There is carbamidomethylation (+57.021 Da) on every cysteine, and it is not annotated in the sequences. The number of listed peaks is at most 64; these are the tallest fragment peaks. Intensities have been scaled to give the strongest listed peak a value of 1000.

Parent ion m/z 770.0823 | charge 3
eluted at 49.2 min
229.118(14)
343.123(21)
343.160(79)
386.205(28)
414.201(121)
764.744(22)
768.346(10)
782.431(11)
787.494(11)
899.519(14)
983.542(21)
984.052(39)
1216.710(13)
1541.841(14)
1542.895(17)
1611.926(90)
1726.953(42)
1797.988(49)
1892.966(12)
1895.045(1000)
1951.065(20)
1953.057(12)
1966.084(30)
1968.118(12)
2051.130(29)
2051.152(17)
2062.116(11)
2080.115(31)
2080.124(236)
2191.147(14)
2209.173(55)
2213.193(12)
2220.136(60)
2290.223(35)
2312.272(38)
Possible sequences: {"VENAPADAPNIRCILLEVVSK": "secure"}
Modified residues: only the fixed ones
Theoretical neutral mass: 2307.2257 Da
Error: -0.3 ppm
Intensity explained: 83%
Bond coverage: 10 of 20
Protein's organism: Chryseobacterium nematophagum
Measured neutral mass: 2307.225 Da
Order not shown by the fragments: P9-I11, R12-I14, L15-K21
Annotated peaks: b2 at 229.118; b3 at 343.160; a4 at 386.205; b4 at 414.201; b8 at 768.346; y7 at 787.494; y18++ at 983.542; y18++ 13C at 984.052; y10 at 1216.710; y14 at 1611.926; y15 at 1726.953; y16 at 1797.988; y17 at 1895.045; y18 at 1966.084; y19-H2O at 2062.116; y19 at 2080.124; y20-H2O at 2191.147; y20 at 2209.173

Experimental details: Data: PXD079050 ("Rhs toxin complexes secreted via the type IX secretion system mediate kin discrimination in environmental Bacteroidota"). In terms of species, the sample is from Chryseobacterium nematophagum. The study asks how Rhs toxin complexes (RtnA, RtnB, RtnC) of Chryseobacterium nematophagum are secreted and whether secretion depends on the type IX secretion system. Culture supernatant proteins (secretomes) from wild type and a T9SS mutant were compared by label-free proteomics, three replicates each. Proteolytic enzyme: trypsin. The spectra were recorded on timsTOF HT.